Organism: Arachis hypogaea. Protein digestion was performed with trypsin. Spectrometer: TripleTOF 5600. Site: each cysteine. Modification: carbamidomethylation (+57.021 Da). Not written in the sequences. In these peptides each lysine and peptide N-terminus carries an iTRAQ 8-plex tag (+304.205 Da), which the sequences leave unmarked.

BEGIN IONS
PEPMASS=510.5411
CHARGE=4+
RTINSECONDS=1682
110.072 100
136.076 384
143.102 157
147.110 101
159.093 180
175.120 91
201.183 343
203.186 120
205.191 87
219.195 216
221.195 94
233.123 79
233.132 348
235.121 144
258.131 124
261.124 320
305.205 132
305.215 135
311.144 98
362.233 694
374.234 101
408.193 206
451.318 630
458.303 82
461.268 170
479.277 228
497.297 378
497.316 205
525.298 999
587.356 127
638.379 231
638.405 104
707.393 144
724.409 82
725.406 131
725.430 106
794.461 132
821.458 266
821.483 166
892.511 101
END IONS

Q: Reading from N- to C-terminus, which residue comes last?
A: K (lysine).

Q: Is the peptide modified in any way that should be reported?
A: The answer is no.

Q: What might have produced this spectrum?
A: GYISPYFITNQK - almost certain, 99%

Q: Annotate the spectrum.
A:
b2	525.298
b1	362.233
y1	451.318
immonium Y	136.076
a2	497.297
internal PY	261.124
b3	638.379
internal PYF	408.193
b4-H2O	707.393
y4	794.461
b4	725.406

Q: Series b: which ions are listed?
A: b1, b2, b3 and b4.